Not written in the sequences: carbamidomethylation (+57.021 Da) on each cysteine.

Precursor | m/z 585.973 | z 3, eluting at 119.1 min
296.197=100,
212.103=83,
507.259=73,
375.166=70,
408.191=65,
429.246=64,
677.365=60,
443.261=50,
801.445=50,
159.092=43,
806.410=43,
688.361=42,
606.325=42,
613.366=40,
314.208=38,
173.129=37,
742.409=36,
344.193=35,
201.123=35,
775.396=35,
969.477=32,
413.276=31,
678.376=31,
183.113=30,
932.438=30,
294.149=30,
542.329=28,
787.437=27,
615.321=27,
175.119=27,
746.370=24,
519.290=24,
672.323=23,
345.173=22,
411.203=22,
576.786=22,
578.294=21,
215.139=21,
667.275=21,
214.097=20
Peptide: VTLVPNYYEAVVNM[Oxidation]K - confident
PTMs: oxidation on M14; Formula: C80H126N18O24S; Matched intensity: 68%; Organism: Bdellovibrio bacteriovorus; Precursor neutral mass: 1754.897 Da
Interpreted peaks: 296.197: b3-H2O, 212.103: internal PN, 507.259: y4, 375.166: internal PNY, 408.191: y3, 677.365: y6, 443.261: y4-CH4SO, 806.410: y7, 606.325: y5, 613.366: y6-CH4SO, 314.208: b3, 173.129: a2, 742.409: y7-CH4SO, 344.193: y3-CH4SO, 201.123: b2, 969.477: y8, 413.276: b4, 183.113: b2-H2O, 294.149: y2, 542.329: y5-CH4SO, 787.437: b7, 672.323: y11^2, 215.139: internal TL, 667.275: internal PNYYE

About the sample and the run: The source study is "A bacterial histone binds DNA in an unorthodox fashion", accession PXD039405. Sample details: organism: Bdellovibrio bacteriovorus; material: cells; extract: whole cell extract; method: Q Exactive, HCD, 120 min gradient. The proteins had been digested by trypsin. MS2 fragmentation method: HCD.